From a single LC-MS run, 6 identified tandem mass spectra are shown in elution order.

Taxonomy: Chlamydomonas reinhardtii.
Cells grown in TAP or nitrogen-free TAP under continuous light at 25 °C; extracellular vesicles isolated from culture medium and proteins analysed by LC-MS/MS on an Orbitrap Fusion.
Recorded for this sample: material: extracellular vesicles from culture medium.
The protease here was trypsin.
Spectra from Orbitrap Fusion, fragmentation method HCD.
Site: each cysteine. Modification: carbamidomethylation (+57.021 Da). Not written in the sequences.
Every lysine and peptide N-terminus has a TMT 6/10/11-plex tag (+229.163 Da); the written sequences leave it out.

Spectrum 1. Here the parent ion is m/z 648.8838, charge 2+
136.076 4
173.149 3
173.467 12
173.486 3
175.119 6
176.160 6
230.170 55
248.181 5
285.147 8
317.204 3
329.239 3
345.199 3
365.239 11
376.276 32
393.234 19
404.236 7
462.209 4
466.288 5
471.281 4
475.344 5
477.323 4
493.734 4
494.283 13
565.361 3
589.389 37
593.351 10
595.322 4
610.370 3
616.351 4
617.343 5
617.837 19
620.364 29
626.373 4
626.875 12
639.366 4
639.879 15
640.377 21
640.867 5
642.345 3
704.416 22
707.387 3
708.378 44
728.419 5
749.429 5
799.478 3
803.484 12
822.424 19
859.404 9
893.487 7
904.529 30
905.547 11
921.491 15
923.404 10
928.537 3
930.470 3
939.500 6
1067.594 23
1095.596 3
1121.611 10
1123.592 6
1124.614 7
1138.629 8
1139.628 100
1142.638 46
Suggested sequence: YTVN(deam)NVK
Probability correct: 0.99
Marked peaks:
230.170: whole tag
708.378: b4
589.389: y3
376.276: y1
904.529: y6
704.416: y4
640.377: precursor-18^2+i
393.234: b1
822.424: b5
921.491: b6
639.879: precursor-18^2
494.283: b2
803.484: y5
365.239: a1
593.351: b3
475.344: y2
466.288: a2
136.076: immonium Y
565.361: a3

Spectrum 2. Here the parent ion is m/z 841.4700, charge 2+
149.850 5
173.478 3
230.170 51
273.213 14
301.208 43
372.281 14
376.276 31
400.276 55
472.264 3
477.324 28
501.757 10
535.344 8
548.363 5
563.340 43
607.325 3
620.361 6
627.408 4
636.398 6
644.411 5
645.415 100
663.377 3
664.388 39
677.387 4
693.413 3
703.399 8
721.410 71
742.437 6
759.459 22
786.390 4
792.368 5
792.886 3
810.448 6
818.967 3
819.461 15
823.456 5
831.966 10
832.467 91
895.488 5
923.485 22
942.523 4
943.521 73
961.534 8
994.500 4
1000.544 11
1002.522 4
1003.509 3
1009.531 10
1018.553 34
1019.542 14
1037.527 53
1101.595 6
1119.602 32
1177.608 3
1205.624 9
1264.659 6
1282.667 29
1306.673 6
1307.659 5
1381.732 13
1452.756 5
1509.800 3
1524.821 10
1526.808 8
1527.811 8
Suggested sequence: AVYTGW(ox)NPATK
Probability correct: 0.90
Marked peaks:
645.415: y4
832.467: precursor-18^2
943.521: y6-18
721.410: b5
400.276: b2
1037.527: b7
230.170: whole tag
563.340: b3
301.208: b1
664.388: b4
1018.553: y7
1119.602: y8
376.276: y1
1282.667: y9
477.324: y2
759.459: y5
923.485: b6
372.281: a2
273.213: a1
1381.732: y10
1000.544: y7-18
1009.531: a7
1205.624: b9
703.399: b5-18
535.344: a3
961.534: y6
1306.673: b10
1264.659: y9-18
1101.595: y8-18
636.398: a4
742.437: y5-17
895.488: a6
548.363: y3
627.408: y4-18
472.264: y6-18^2
693.413: a5

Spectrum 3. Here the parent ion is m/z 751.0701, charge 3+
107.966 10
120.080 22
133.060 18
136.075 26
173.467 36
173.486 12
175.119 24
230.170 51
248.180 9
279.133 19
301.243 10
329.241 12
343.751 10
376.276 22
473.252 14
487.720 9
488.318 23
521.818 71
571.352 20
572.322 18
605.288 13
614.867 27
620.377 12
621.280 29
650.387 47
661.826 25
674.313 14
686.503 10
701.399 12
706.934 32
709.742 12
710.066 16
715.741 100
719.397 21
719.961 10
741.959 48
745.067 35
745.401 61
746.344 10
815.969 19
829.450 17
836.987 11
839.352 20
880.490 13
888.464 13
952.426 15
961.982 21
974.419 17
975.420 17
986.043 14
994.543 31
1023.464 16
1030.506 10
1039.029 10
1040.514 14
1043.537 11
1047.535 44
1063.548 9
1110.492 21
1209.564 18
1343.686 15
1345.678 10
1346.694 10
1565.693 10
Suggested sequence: VKPGSDVSALW(diox)CQTGR
Probability correct: 0.90
Marked peaks:
521.818: b6^2
745.401: precursor-17^3
230.170: whole tag
650.387: b9^2
745.067: precursor-18^3
706.934: b10^2
621.280: y5
614.867: b8^2
175.119: y1
1110.492: y9
961.982: y15^2
839.352: y6
571.352: b7^2
815.969: b11^2
1209.564: y10
1023.464: y8
952.426: y7
605.288: y10^2
329.241: b1
1039.029: b15^2
1565.693: y14
686.503: b2
343.751: b2^2
301.243: a1

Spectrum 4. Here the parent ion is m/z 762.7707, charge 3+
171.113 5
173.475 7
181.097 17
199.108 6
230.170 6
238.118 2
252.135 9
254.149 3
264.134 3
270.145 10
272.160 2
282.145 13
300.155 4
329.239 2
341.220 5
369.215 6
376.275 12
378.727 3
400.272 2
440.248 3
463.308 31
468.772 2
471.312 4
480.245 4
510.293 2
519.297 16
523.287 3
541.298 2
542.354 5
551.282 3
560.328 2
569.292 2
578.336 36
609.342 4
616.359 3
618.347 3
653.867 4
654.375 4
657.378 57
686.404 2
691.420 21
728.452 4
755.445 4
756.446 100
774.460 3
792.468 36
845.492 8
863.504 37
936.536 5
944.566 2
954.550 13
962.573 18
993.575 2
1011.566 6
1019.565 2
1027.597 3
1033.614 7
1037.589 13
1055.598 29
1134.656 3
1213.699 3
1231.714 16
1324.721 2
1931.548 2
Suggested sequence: VAAADVPTTPTAVATLN(deam)SK
Probability correct: 0.99
Marked peaks:
756.446: b6
657.378: b5
863.504: y6
792.468: y5
578.336: y3
463.308: y2
1055.598: b9
691.420: y4
962.573: y7
181.097: internal PT-18
1231.714: y10
954.550: b8
1037.589: b9-18
282.145: internal PTT-18
376.275: y1
270.145: internal PTA
252.135: internal PTA-18
845.492: y6-18
1033.614: y8
369.215: internal PTAV
230.170: whole tag
199.108: internal PT
936.536: b8-18
542.354: b4
171.113: internal AV
471.312: b3
728.452: a6
300.155: internal PTT
1213.699: y10-18
1134.656: y9
616.359: y10^2
774.460: y5-18
1027.597: a9
254.149: internal TAV-18
440.248: internal PTAVA
272.160: internal TAV
560.328: y3-18
1324.721: b12
329.239: b1
569.292: internal PTTPTA
944.566: y7-18
400.272: b2
541.298: internal PTAVAT

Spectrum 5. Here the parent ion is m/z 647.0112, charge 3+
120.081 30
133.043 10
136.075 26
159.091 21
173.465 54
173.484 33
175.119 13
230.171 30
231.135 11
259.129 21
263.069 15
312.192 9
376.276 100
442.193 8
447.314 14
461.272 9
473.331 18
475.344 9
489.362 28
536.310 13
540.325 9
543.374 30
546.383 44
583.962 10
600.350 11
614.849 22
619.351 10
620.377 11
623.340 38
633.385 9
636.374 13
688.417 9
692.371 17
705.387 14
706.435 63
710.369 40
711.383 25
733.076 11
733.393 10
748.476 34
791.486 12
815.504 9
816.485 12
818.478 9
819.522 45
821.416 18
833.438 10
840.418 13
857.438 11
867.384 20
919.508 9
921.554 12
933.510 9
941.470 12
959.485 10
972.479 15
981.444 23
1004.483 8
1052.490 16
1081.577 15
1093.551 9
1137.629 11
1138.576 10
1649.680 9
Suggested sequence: TIVYIM(ox)DFSSCK with an M+1 precursor
Probability correct: 0.99
Marked peaks:
376.276: y1
706.435: b4
819.522: b5
710.369: y4
623.340: y3
543.374: b3
120.081: immonium F
230.171: whole tag
136.075: immonium Y
692.371: y4-18
1081.577: b7
972.479: y6
536.310: y2
840.418: y5-17
857.438: y5
133.043: immonium C(cam)
688.417: b4-18

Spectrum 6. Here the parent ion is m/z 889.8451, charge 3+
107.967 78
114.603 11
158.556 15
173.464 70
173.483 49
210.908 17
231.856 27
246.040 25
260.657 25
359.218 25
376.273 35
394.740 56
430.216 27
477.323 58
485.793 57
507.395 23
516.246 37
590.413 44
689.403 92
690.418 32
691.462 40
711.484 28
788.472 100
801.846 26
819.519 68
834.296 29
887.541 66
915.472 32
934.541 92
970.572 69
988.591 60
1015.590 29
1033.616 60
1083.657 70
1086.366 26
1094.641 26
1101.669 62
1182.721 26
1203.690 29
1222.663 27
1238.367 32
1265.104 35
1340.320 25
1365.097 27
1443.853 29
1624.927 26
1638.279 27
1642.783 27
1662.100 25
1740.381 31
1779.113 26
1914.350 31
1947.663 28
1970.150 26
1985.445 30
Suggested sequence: SATSIVVTLPFTSTVN(deam)GATLTK
Probability correct: 0.90
Marked peaks:
788.472: b6
689.403: b5
934.541: y7
1083.657: b9-18
970.572: b8-18
819.519: y6
887.541: b7
1101.669: b9
1033.616: y8
988.591: b8
477.323: y2
590.413: y3
691.462: y4
376.273: y1
1015.590: y8-18
1203.690: y10-18